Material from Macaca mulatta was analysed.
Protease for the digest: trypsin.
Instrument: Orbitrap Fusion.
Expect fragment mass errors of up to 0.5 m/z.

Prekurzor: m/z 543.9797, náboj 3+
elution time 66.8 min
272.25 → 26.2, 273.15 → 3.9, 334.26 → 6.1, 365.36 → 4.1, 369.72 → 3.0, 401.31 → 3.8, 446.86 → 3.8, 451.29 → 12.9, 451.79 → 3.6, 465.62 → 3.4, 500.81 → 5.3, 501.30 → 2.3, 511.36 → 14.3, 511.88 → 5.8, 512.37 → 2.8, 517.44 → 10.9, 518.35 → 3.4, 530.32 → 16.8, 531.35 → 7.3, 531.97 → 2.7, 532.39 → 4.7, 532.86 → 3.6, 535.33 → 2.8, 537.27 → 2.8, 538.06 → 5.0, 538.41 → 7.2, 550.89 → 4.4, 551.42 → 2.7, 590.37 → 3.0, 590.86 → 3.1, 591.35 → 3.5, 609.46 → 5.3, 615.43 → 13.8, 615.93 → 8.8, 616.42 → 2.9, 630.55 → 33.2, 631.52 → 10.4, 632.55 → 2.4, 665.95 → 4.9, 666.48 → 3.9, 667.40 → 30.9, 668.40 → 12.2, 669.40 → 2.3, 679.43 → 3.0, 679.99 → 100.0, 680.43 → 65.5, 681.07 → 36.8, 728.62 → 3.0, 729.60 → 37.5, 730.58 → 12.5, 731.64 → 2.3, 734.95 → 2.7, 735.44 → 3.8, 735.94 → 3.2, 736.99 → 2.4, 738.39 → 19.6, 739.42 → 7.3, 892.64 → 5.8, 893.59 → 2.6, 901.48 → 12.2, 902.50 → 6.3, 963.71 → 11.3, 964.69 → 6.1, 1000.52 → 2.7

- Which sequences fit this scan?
  (tmtpro)-VLIVYAHEEPR (confidence 99%)

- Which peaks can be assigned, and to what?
  m/z 272.25: y2
m/z 369.72: y6^2
m/z 401.31: y3
m/z 446.86: b5^2
m/z 451.29: y7^2
m/z 500.81: y8^2
m/z 517.44: b2
m/z 518.35: b2 isotope
m/z 530.32: y4
m/z 531.35: y4 isotope
m/z 550.89: b7^2
m/z 615.43: b8^2
m/z 630.55: b3
m/z 631.52: b3 isotope
m/z 667.40: y5
m/z 668.40: y5 isotope
m/z 679.99: b9^2
m/z 728.62: b10^2
m/z 729.60: b4
m/z 730.58: b4 isotope
m/z 738.39: y6
m/z 739.42: y6 isotope
m/z 892.64: b5
m/z 893.59: b5 isotope
m/z 901.48: y7
m/z 902.50: y7 isotope
m/z 963.71: b6
m/z 964.69: b6 isotope
m/z 1000.52: y8

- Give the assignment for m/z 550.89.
  m/z 550.89 is assigned as b7^2, that is, the first 7 residues (VLIVYAH), charge 2+.

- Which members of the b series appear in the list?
  b2, b3, b4, b5, b6, b7, b8, b9 and b10.

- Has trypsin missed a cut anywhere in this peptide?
  Missed sites: 0.